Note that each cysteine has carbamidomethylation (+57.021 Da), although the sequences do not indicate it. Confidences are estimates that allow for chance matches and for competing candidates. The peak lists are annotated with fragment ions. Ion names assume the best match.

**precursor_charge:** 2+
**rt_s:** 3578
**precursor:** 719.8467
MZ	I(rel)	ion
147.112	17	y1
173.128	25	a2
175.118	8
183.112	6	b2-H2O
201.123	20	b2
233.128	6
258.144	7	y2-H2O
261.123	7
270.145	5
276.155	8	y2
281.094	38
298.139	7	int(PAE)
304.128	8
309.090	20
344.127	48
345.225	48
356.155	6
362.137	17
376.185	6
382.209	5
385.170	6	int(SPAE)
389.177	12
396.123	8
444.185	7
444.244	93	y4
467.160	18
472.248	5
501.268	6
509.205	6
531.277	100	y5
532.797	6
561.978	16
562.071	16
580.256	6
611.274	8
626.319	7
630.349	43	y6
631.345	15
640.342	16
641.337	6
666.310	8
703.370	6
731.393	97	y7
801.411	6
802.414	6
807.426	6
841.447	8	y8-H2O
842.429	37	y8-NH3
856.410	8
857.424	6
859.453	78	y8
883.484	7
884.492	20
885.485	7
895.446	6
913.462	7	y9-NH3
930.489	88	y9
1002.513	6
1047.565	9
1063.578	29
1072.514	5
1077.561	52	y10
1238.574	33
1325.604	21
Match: LSCFAQTVSPAEK picked at isotope +1
Match probability: 90%
Modifications: only the fixed ones
Calculated monoisotopic mass: 1436.6970 Da
From protein: Fascin (FSCN1, Q16658)
Residues: 119-131

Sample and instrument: Species sampled: Homo sapiens. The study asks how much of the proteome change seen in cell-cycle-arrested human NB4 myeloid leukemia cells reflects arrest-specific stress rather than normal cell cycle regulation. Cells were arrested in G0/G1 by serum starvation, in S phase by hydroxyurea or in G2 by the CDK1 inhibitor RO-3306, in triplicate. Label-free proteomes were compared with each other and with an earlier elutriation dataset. Conditions of this sample: strain: NB4; material: cells; medium: RPMI-1640; method: label-free nanoLC-MS/MS, Q Exactive, Top10 HCD. Protein cleavage by trypsin. MS2 fragmentation method: HCD.